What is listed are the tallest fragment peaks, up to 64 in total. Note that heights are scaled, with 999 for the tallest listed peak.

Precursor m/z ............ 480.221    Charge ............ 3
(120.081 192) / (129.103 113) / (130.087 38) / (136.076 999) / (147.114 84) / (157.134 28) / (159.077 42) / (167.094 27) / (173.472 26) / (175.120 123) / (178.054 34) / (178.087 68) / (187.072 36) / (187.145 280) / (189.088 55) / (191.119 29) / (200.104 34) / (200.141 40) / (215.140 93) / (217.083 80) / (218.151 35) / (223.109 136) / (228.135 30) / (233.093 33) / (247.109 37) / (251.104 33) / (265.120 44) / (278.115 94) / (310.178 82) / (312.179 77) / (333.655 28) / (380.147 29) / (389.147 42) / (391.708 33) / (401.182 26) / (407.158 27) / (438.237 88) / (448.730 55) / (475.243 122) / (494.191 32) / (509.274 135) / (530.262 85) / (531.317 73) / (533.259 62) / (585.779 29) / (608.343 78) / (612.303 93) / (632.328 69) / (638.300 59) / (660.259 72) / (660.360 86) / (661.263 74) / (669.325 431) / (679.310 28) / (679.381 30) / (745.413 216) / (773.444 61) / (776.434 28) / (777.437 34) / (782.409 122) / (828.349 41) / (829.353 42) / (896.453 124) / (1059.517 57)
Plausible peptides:
1. YSEYNIGHYHR 0.99
Modified residues: none
Molecular formula: C65H87N19O19
Intensity explained: 54%
Cleavages seen: 10 of 10
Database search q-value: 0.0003
Protein match: Putative small heat shock protein (hsp, Q1PVQ3)
Species: Kuenenia stuttgartiensis
Peptide ends: one end was not made by the enzyme
Peak assignments:
(120.081 192) "none" / (129.103 113) "none" / (130.087 38) "none" / (136.076 999) "imm(Y)" / (147.114 84) "none" / (157.134 28) "none" / (159.077 42) "none" / (167.094 27) "none" / (173.472 26) "none" / (175.120 123) "y1" / (178.054 34) "none" / (178.087 68) "none" / (187.072 36) "none" / (187.145 280) "none" / (189.088 55) "int SE-CO" / (191.119 29) "none" / (200.104 34) "none" / (200.141 40) "int NI-CO" / (215.140 93) "none" / (217.083 80) "int SE" / (218.151 35) "none" / (223.109 136) "a2" / (228.135 30) "int NI" / (233.093 33) "b2-H2O" / (247.109 37) "none" / (251.104 33) "b2" / (265.120 44) "none" / (278.115 94) "int YN" / (310.178 82) "none" / (312.179 77) "y2" / (333.655 28) "none" / (380.147 29) "b3" / (389.147 42) "int EYN-H2O" / (391.708 33) "y6^2" / (401.182 26) "none" / (407.158 27) "int EYN" / (438.237 88) "none" / (448.730 55) "y7^2" / (475.243 122) "y3" / (494.191 32) "int SEYN" / (509.274 135) "none" / (530.262 85) "y8^2" / (531.317 73) "none" / (533.259 62) "none" / (585.779 29) "y9-H2O^2" / (608.343 78) "none" / (612.303 93) "y4" / (632.328 69) "none" / (638.300 59) "y10^2" / (660.259 72) "none" / (660.360 86) "none" / (661.263 74) "none" / (669.325 431) "y5" / (679.310 28) "none" / (679.381 30) "none" / (745.413 216) "none" / (773.444 61) "none" / (776.434 28) "none" / (777.437 34) "none" / (782.409 122) "y6" / (828.349 41) "none" / (829.353 42) "none" / (896.453 124) "y7" / (1059.517 57) "y8"

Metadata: Derived from Candidatus Kuenenia stuttgartensis. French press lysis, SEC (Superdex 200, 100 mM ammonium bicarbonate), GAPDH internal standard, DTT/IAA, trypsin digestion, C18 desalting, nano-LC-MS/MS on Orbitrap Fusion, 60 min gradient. Experimental condition: run type: fraction series; strain: CSTR1; material: cell extract; extract: size exclusion fraction F18 (0.5 mL); fraction: F18. The digesting enzyme was trypsin. Instrument: Orbitrap Fusion; fragmentation: HCD.